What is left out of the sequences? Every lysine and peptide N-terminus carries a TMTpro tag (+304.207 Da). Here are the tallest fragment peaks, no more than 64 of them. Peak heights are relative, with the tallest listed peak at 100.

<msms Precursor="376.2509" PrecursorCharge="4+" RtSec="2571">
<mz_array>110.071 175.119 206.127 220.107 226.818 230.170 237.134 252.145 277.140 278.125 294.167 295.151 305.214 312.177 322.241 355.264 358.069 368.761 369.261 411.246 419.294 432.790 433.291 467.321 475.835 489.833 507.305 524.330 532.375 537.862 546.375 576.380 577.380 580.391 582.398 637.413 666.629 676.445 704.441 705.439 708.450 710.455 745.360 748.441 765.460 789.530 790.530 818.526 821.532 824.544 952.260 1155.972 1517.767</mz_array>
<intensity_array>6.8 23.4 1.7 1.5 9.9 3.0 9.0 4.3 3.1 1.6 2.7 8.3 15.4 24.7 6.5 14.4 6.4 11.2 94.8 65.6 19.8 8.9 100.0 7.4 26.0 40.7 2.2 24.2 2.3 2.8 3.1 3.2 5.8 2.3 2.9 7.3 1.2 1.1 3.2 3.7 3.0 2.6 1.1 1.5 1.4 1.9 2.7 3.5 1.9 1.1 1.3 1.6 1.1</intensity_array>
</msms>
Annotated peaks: 110.07 = Imm-H, 175.12 = y1, 206.13 = y3++, 237.13 = internal VH, 294.17 = y2-H2O, 295.15 = y2-NH3, 305.21 = intact tag, 312.18 = y2, 369.26 = b1++, 411.25 = y3, 433.29 = b2++, 489.83 = b3++, 507.31 = y4-NH3, 524.33 = y4, 537.86 = b4-NH3++, 546.38 = b4++, 637.41 = y5, 748.44 = y6-NH3
Best hit: KQLIVHR - very strong, 99%
Modifications: only the fixed ones; Share of listed intensity explained: 72%; Cleavages seen: 6 of 6; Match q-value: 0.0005; From protein: HD-hydrolase domain containing protein (Bd3117, Q6MIN6); Protein positions: 81-87; Neutral mass: 1500.974 Da; Order not fixed by the main ion series: none

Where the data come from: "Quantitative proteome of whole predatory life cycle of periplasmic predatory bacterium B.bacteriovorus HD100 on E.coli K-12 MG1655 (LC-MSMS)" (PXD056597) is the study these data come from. The origin of the sample is Bdellovibrio bacteriovorus HD100. Experimental condition: strain: HD100 and K-12 MG1655; material: cell pellet; genotype: wild type; medium: Ca/HEPES buffer. Enzymatic digestion was performed using trypsin. Mass spectrometer: Orbitrap Fusion Lumos.